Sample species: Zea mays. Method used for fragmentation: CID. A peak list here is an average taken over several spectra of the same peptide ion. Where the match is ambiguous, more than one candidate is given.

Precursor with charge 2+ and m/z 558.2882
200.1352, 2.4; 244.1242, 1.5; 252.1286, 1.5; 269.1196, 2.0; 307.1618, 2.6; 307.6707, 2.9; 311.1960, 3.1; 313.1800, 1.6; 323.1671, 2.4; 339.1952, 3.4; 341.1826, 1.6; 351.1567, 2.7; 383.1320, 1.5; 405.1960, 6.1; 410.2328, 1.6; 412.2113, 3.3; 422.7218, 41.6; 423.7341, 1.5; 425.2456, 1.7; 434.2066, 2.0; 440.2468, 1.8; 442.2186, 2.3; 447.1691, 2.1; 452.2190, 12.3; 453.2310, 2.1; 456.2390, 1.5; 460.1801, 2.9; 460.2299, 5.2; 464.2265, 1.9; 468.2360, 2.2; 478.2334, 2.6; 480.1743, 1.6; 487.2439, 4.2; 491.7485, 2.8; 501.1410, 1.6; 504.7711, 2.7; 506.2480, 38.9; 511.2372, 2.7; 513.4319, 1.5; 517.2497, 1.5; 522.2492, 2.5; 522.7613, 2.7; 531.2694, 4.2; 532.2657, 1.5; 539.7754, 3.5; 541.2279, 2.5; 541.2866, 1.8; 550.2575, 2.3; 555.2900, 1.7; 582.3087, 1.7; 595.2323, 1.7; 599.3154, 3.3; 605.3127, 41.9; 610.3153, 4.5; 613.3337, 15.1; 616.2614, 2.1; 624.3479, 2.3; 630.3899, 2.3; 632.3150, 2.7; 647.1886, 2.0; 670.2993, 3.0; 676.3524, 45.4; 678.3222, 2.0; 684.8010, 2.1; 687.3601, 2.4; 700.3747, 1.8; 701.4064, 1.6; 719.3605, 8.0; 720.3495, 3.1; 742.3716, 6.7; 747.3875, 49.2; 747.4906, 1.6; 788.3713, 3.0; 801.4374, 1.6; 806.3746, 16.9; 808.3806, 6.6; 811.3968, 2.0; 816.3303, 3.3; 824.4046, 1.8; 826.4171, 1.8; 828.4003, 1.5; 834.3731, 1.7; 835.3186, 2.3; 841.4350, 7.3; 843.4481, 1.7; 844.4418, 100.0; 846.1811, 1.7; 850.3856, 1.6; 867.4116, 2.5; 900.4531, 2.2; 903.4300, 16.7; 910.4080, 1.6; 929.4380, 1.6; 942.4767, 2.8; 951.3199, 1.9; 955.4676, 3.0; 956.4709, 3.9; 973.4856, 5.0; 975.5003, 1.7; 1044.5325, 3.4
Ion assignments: y3 405.1960, y4 506.2480, y5 605.3127, y6 676.3524, y7 747.3875, y8 844.4418, y8++ 422.7218, y9 973.4856, y9++ 487.2439, y10 1044.5325, y10++ 522.7613, b6 511.2372, b7 610.3153, y8-H2O 826.4171, y9-H2O 955.4676, y9-NH3 956.4709, y9-H2O++ 478.2334, b4-H2O 351.1567, a3 244.1242, a7 582.3087, PAAV internal 339.1952, PAAVT internal 440.2468, PAAVTT internal 541.2866
Putative peptide: AAEPAAVTTER
Probability: 0.99
Other contenders: -
PTMs: none
Calculated mass: 1114.5619 Da
Intensity explained: 60%
Bond coverage: 8 of 10